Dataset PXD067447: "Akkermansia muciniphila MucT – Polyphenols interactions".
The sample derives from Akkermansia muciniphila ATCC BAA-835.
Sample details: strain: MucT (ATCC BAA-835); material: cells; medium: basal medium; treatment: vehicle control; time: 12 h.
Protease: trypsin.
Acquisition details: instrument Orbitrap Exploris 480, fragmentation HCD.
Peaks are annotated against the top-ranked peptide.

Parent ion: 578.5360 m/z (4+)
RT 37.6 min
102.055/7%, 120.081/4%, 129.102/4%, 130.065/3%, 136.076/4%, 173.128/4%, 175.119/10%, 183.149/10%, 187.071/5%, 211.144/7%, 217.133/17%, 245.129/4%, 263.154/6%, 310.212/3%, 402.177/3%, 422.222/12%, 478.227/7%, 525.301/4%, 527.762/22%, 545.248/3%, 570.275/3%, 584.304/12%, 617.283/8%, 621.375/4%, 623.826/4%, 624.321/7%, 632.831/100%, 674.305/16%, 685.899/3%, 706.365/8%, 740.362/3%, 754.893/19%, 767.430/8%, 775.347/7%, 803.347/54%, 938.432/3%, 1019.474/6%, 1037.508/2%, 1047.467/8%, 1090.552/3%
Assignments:
175.119: y1 +R
525.301: y4 +GRH
263.154: y4++
478.227: y7++ +WED
527.762: y8++ +V
584.304: y9++ +I
632.831: y10++ +P
422.222: y10+++
706.365: y11++ +F
754.893: y12++ +P
617.283: b4
674.305: b5 +G
803.347: b6 +E
402.177: b6++
1047.467: b8 +PF
623.826: y10-H2O++
624.321: y10-NH3++
775.347: a6
1019.474: a8
183.149: int(PI-CO)
187.071: int(GE)
211.144: int(PI)
217.133: int(PF-CO)
245.129: int(PF)
310.212: int(PIV)
740.362: int(PIVWED)
102.055: immonium E
120.081: immonium F
136.076: immonium Y
Top candidate: [Gln->pyro-Glu]-QRYWGEPFPIVWEDGRHR
Probability: 0.99
Mods: cyclisation to pyroglutamate on the N-terminus | Formula: C108H147N31O27 | Calculated mass: 2310.1083 Da | Mass error: +2.9 ppm | Matched intensity: 91% | Bonds covered: 10 of 17 | From protein: Leucine--tRNA ligase (leuS, B2UM29)